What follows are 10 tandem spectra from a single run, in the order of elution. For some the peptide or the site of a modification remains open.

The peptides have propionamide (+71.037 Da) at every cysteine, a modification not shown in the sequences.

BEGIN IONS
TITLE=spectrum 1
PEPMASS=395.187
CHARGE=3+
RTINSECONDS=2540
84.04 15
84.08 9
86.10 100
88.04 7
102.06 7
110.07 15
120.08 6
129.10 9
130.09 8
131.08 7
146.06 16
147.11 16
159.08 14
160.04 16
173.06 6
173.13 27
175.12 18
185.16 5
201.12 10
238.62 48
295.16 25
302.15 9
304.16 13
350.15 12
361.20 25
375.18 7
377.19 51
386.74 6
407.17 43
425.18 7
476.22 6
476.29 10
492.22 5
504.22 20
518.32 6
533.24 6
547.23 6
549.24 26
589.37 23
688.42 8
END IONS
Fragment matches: 84.04 imm(E-H2O); 86.10 imm(L/I); 88.04 imm(D); 102.06 a1; 110.07 imm(H); 173.06 internal GD; 175.12 y1; 350.15 b3-H2O; 377.19 y2; 407.17 b4-H2O; 425.18 b4; 492.22 y3; 504.22 b5-H2O; 549.24 y4
Possible peptides:
1. ETHGPLGDW(+15.99)R, 75%

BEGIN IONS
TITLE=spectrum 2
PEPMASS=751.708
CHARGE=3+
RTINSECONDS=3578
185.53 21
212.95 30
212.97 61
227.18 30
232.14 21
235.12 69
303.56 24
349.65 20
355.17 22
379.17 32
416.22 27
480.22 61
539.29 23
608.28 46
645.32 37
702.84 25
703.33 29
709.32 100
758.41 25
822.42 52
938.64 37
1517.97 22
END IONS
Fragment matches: 227.18 b2; 232.14 y2; 355.17 y6 2+; 379.17 y3; 416.22 y4-CH4SO; 480.22 y4; 608.28 y5; 709.32 y6; 758.41 y7-CH4SO; 822.42 y7
Possible peptides:
1. LLEAVTSQSVSDEAITQTM(+15.99)GR isolated at M+1, 90%
Modifications: oxidation on M19 | Explained intensity: 51% | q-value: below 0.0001 | Protein: Threonine synthase-like 2 (THNSL2, A0AAA9S0R8)

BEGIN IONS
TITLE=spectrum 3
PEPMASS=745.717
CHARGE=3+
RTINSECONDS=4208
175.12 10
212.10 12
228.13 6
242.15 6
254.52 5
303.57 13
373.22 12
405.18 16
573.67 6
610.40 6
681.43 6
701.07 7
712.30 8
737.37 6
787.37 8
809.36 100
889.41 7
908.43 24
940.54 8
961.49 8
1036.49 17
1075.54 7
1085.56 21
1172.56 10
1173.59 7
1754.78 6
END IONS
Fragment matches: 175.12 y1; 228.13 internal QV; 405.18 y6 2+; 610.40 b6; 681.43 b7; 712.30 y5; 809.36 y6; 908.43 y7; 1036.49 y8; 1085.56 b11
Possible peptides:
1. AVKPTLASAMDIQVPYNMER isolated at M+1, 90%
Modifications: none | Explained intensity: 62% | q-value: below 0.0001 | Protein: Threonine synthase-like 2 (THNSL2, A0AAA9S0R8)

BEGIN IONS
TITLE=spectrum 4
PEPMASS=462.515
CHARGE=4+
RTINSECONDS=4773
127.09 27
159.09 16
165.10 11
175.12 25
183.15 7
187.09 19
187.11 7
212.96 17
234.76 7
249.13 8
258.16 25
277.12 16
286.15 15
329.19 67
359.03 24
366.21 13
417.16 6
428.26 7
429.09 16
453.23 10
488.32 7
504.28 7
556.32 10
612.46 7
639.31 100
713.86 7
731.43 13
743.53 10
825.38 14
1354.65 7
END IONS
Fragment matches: 165.10 y3 2+; 175.12 y1; 249.13 a2; 277.12 b2; 329.19 y3; 428.26 y4; 556.32 y5
Possible peptides:
1. EFLPIVGHVQVAQVPGR isolated at M+1, 90%
Modifications: none | Explained intensity: 27% | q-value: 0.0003 | Protein: Putative hydroxypyruvate isomerase (HYI, E1BAZ4)

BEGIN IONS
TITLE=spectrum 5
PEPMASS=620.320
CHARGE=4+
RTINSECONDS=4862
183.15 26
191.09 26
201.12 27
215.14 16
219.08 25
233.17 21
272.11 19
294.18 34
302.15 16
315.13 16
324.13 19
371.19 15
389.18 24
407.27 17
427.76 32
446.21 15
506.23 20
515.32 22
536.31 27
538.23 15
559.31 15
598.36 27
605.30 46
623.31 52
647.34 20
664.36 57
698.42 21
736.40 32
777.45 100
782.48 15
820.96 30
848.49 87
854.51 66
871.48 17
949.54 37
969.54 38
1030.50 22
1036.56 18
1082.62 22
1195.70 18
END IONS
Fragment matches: no assignments
Possible peptides: no peptide assigned

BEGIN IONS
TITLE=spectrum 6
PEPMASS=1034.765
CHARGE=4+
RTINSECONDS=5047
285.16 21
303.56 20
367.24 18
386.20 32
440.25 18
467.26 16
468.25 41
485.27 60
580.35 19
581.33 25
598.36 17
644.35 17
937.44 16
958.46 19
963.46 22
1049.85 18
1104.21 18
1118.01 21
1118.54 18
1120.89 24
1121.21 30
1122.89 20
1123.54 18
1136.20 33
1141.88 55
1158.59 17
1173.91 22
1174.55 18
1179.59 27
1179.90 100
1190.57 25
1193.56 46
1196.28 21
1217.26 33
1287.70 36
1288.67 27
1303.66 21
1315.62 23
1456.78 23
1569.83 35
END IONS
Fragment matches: 285.16 internal ANV; 386.20 b4; 467.26 b5-H2O; 468.25 b5-NH3; 485.27 b5; 580.35 b6-H2O; 581.33 b6-NH3; 598.36 b6; 958.46 y17 2+; 963.46 y8; 1122.89 y32 3+; 1141.88 y33 3+; 1179.59 y34 3+; 1190.57 y10; 1193.56 y21 2+; 1217.26 y35 3+; 1303.66 y11
Possible peptides:
1. SLANVILGGYGTTSTAGGKPMEISGTHTEINLDNAIDM(+15.99)IR isolated at M+2, 90%
Modifications: oxidation on M38 | Explained intensity: 46% | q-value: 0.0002 | Protein: NAD(P) transhydrogenase, mitochondrial (NNT, P11024)

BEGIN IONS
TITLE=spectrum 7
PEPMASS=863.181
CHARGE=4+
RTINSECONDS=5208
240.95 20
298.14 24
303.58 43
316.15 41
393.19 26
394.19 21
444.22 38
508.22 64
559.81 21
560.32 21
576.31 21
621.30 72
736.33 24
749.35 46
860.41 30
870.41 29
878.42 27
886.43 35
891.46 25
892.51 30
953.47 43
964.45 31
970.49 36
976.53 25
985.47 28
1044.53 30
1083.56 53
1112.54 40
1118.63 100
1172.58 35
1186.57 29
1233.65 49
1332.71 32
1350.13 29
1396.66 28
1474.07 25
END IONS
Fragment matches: 298.14 b3-H2O; 316.15 b3; 393.19 y3; 444.22 y4-CH4SO; 508.22 y4; 621.30 y5; 749.35 y6; 860.41 y8-NH3; 964.45 y9; 970.49 b9; 1083.56 b10; 1112.54 b21 2+; 1233.65 b23-H2O 2+; 1396.66 y13
Possible peptides:
1. LSDLYALHGILTNAGDFLHDGFLSGAQIDM(+15.99)AR isolated at M+2, 75%
2. LSDLYALHGILTN(+0.98)AGDFLHDGFLSGAQIDM(+15.99)AR isolated at M+1, 15%
Deamidation and a 13C precursor both add about 1 Da.
Protein: Acyl-coenzyme A oxidase (ACOX2, A0AAA9TCA5)

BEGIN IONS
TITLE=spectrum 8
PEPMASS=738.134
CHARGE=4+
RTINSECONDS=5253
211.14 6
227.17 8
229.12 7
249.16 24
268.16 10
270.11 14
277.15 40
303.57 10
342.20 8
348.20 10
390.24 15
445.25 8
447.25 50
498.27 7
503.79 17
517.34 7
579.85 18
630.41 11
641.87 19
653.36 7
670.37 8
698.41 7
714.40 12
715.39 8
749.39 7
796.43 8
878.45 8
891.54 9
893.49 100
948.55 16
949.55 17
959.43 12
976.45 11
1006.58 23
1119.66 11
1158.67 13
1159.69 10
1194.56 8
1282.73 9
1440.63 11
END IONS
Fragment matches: 211.14 internal PL; 227.17 internal LL; 229.12 internal DL; 249.16 internal LY-CO; 268.16 b3; 277.15 internal LY; 342.20 internal DLL; 348.20 y6 2+; 390.24 internal LLY; 445.25 y4; 447.25 y8 2+; 498.27 b5; 503.79 y9 2+; 641.87 y11 2+; 698.41 y12 2+; 893.49 y8; 959.43 b9-NH3; 976.45 b9; 1006.58 y9; 1119.66 y10; 1194.56 b11; 1282.73 y11; 1440.63 b13
Possible peptides:
1. GPLMVNSNYFAMDLLYIIPTHIQAAR isolated at M+1, 99%
Modifications: none | Explained intensity: 70% | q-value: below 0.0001 | Protein: Carnitine O-palmitoyltransferase 1, muscle isoform (CPT1A, A0A3Q1M507)

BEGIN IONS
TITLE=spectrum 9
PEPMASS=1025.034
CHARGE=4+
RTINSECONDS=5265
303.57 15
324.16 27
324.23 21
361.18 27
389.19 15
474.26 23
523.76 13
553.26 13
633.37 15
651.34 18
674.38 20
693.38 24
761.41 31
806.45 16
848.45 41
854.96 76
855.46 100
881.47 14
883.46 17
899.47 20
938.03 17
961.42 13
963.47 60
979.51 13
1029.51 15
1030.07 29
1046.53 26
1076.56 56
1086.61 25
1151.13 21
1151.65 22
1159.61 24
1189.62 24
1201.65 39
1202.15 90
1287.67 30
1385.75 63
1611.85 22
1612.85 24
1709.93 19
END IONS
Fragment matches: 324.16 internal PPE; 324.23 internal PIL; 361.18 y3; 389.19 internal M(+15.99)IQ; 474.26 y4; 674.38 y6; 693.38 y13 2+; 761.41 y7; 848.45 y8; 854.96 y16 2+; 855.46 y16 2+ iso1; 881.47 b8-H2O; 883.46 y17 2+; 899.47 b8; 963.47 y9; 1029.51 b9-NH3; 1046.53 b9; 1076.56 y10; 1159.61 b10; 1189.62 y11; 1287.67 b11; 1385.75 y13; 1611.85 y15; 1612.85 y15 iso1
Possible peptides:
1. QDLTQSLIM(+15.99)IQPILYAYSFSGPPEPVLLDSSSILADR isolated at M+3, 90%
Modifications: oxidation on M9 | Explained intensity: 68% | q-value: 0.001 | Protein: Protein transport protein Sec23A (SEC23A, A2VDL8)

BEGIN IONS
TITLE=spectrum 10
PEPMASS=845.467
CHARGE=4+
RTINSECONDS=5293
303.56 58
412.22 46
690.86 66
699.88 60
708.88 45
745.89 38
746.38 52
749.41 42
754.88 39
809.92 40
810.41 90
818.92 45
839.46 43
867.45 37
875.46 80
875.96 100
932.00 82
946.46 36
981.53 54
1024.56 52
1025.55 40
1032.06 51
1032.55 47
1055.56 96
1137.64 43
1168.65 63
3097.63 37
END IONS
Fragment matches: 690.86 y12 2+; 699.88 b13-H2O 2+; 708.88 b13 2+; 745.89 y13-H2O 2+; 746.38 y13-NH3 2+; 749.41 b14-H2O 2+; 754.88 y13 2+; 809.92 y14-H2O 2+; 810.41 y14-NH3 2+; 818.92 y14 2+; 839.46 y7; 875.46 y15 2+; 875.96 y15 2+ iso1; 932.00 y16 2+; 981.53 y17 2+; 1024.56 y9; 1032.06 y18 2+; 1055.56 b10; 1137.64 y10; 1168.65 b11
Possible peptides:
1. KLELAQSGLDLFTVLLQQNELNAEHTALLR isolated at M+1, 90%
Modifications: none | Explained intensity: 80% | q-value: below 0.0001 | Protein: FAS-associated death domain protein (FADD, Q645M6)

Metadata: Organism(s): Bos taurus. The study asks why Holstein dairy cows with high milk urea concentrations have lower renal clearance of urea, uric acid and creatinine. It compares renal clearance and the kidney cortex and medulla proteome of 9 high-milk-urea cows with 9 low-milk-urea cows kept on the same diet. Sample details: strain: German Holstein; material: kidney cortex and medulla; medium: total mixed ration, 15% crude protein. The peptides come from proteins digested with trypsin. Acquisition instrument: Q Exactive HF.